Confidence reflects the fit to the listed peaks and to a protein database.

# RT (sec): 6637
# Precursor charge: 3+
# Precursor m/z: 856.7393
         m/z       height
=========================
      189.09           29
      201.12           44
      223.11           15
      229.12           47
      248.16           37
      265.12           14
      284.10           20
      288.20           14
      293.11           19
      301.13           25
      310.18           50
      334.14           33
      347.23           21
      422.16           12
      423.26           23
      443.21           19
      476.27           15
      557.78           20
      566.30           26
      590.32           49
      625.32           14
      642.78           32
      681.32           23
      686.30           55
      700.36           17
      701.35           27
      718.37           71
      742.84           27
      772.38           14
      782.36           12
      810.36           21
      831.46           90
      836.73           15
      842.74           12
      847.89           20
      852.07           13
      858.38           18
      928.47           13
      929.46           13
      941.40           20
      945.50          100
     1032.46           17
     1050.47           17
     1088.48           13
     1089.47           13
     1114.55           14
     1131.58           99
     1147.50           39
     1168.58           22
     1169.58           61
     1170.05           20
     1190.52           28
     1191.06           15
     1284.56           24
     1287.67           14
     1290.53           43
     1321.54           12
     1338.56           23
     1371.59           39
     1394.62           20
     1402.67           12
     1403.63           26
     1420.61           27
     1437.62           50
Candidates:
  TSYEEFTHK[Carbamyl]DGVWNLQNEVTK, 60%
  [Carbamyl]-TSYEEFTHKDGVWNLQNEVTK, 35%
Observed mass: 2567.196 Da
What each peak is, taking the likeliest candidate: 189.09: b2+, 201.12: internal VT, 229.12: internal EV, 248.16: y2+, 265.12: internal YE-CO, 293.11: internal YE, 301.13: internal WN, 334.14: b3-H2O+, 347.23: y3+, 422.16: internal YEE, 476.27: y4+, 557.78: y9-NH3++, 566.30: y9++, 590.32: y5+, 700.36: y6-H2O+, 701.35: y6-NH3+, 718.37: y6+, 831.46: y7+, 928.47: y8-NH3+, 945.50: y8+, 1114.55: y9-NH3+, 1131.58: y9+, 1287.67: y11+, 1321.54: b11-NH3+, 1338.56: b11+, 1420.61: b12-NH3+, 1437.62: b12+

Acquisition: The analysed material came from Homo sapiens. Sample conditions: strain: LoVo. The digestion used trypsin. Precursor fragmentation: HCD.